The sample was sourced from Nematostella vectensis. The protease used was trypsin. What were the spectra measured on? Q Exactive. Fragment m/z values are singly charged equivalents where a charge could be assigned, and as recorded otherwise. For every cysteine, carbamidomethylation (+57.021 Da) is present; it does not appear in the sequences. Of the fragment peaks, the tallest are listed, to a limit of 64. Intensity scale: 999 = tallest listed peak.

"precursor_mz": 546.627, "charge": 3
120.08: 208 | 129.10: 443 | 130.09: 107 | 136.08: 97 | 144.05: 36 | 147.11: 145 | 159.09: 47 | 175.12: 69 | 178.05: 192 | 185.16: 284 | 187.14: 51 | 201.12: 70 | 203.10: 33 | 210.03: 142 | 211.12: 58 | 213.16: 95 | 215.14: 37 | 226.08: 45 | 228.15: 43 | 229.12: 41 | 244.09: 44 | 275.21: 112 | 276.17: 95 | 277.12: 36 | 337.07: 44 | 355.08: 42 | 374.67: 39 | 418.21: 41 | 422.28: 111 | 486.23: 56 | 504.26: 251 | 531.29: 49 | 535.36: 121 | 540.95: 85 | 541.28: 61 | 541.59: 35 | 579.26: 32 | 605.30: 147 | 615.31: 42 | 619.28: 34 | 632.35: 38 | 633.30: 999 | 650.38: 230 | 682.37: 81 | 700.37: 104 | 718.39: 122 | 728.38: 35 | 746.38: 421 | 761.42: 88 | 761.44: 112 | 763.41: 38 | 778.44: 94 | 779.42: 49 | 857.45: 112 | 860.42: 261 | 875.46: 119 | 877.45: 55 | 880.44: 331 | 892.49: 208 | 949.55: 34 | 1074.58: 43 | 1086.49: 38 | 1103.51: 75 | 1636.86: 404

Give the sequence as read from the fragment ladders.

The precursor ion at m/z 546.627 carries charge 3+, so its neutral mass is 1636.859 Da.

y series, reading in from the C-terminus, initial value water plus a proton (19.018):
y1 147.11: +128.09 = K
y2 275.21: +128.10 = K
y3 422.28: +147.07 = F
y4 535.36: +113.08 = L/I
y5 650.38: +115.02 = D
y6 778.44: +128.06 = Q
y7 892.49: +114.05 = N
Intact peptide (MH+) less the final y ion: 745.38 = an open gap

The b ions, taken from the N-terminus, build up from a proton (1.007):
b2 228.15: +227.14 = a gap that fits A + R, or L/I + N, or Q + V (order open)
b4 504.26: +276.11 = a gap that fits E + F (order open)
b5 633.30: +129.04 = E
b6 746.38: +113.08 = L/I
b7 860.42: +114.04 = N
b9 1103.51: +243.09 = a gap that fits D + Q, or E + N, or G + W (order open)

What the steps support is (227.14 Da)(276.11 Da)ELNQDLFKK; they leave the rest open. Any L could be I.

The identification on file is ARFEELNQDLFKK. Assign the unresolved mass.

227.14 = AR (calculated 227.138)
276.11 = FE (calculated 276.111)
Whole peptide: calculated 1636.857 Da, measured 1636.859.

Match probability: 99%
Fragment ions:
120.08,immonium F
129.10,y(1)-H2O
130.09,y(1)-NH3
147.11,y(1)
201.12,int. DL-CO
211.12,b(2)-NH3
228.15,b(2)
229.12,int. DL
244.09,int. QD
275.21,y(2)
276.17,int. FK
277.12,int. FE
422.28,y(3)
486.23,b(8)-NH3++
504.26,b(4)
535.36,y(4)
540.95,precursor-NH3+++
605.30,a(5)
633.30,b(5)
650.38,y(5)
718.39,a(6)
728.38,b(6)-H2O
746.38,b(6)
761.42,y(6)-NH3
778.44,y(6)
860.42,b(7)
875.46,y(7)-NH3
892.49,y(7)
1086.49,b(9)-NH3
1103.51,b(9)